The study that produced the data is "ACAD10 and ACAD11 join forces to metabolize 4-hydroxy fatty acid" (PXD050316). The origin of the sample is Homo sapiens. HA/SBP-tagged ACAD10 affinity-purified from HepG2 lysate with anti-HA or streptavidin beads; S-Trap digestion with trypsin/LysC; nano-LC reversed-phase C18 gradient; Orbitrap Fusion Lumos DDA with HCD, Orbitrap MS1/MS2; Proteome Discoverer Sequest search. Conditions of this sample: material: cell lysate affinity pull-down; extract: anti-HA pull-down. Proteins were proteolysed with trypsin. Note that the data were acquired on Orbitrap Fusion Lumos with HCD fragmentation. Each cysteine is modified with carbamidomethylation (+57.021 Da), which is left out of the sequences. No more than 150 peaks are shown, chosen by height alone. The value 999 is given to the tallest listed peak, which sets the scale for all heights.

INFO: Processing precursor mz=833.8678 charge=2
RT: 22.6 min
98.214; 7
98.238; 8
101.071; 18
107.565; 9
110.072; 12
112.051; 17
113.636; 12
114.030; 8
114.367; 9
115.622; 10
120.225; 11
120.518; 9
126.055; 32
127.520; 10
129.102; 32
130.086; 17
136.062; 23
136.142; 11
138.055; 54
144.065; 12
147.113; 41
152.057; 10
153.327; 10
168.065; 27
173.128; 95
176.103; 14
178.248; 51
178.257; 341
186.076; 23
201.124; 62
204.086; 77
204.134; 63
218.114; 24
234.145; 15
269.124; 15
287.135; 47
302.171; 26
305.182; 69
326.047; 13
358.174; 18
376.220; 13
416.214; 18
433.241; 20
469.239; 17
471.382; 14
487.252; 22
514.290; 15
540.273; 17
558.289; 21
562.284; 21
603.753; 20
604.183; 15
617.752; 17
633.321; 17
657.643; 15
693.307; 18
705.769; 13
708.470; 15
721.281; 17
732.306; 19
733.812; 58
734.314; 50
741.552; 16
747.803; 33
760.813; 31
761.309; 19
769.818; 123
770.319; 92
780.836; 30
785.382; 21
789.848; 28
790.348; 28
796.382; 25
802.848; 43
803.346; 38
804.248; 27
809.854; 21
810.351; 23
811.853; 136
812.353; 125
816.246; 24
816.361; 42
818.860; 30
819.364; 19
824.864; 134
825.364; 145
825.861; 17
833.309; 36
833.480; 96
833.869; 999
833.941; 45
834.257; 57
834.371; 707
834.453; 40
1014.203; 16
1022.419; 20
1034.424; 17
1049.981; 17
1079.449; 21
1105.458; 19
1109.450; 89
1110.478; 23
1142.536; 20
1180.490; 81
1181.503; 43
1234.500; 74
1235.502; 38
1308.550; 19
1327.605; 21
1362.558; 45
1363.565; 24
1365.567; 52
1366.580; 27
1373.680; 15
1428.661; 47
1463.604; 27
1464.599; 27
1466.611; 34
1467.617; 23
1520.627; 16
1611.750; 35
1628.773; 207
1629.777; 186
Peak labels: no assignments
Best hit: unknown